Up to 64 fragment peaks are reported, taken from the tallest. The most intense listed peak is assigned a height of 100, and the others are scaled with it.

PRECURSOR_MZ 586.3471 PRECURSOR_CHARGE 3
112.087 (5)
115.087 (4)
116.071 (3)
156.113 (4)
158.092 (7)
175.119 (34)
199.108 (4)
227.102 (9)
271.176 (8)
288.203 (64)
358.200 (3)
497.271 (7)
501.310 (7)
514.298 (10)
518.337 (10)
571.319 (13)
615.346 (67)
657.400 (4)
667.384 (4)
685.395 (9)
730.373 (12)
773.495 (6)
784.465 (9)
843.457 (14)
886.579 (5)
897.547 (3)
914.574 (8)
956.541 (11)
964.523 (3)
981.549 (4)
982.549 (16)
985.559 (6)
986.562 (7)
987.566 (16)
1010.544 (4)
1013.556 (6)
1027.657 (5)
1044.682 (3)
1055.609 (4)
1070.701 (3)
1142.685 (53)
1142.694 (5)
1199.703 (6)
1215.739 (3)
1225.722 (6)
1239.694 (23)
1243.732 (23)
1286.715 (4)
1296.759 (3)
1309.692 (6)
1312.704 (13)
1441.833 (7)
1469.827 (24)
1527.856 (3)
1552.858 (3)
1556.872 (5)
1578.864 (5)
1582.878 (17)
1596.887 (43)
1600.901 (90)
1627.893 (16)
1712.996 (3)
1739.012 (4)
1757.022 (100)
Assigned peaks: 175.119 y1, 288.203 y2, 514.298 y4, 615.346 y5, 730.373 y6, 843.457 y7, 956.541 y8, 1055.609 y9, 1239.694 y11, 518.337 b2, 914.574 b6, 1027.657 b7, 1142.685 b8, 1243.732 b9, 1469.827 b11, 158.092 y1-17, 271.176 y2-17, 497.271 y4-17, 501.310 b2-17, 685.395 b4-17, 784.465 b5-17, 897.547 b6-17, 1225.722 b9-18, 886.579 a6, 1215.739 a9, 1441.833 a11, 1757.022 parent, 199.108 internal-TP, 227.102 internal-PE, 112.087 Imm-R-17
Rank 1: [+304.2071]-GRPSVILDTPELR 0.99
Elemental formula: C71[13C]7H134N20[15N]2O23
Theoretical neutral mass: 1756.0168 Da
Precursor error: +1.5 ppm
Matched intensity: 62%
Cleavages seen: 9 of 12
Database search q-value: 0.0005
Source protein: Nebulette isoform X1 (NEBL, A0A9F2NVJ8)
Organism: Python bivittatus
Order taken from the database: G1-R2, P3-S4, P10-E11

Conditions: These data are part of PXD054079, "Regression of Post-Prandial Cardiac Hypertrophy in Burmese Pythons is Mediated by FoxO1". Sampled organism(s): Python bivittatus. Conditions of this sample: material: heart ventricle tissue; mixed: pooled feeding timepoints (TMT multiplex). Digestion protease: trypsin. Acquisition instrument: Q Exactive HF-X. Fragment peaks have been charge-reduced to 1+ wherever their charge could be determined.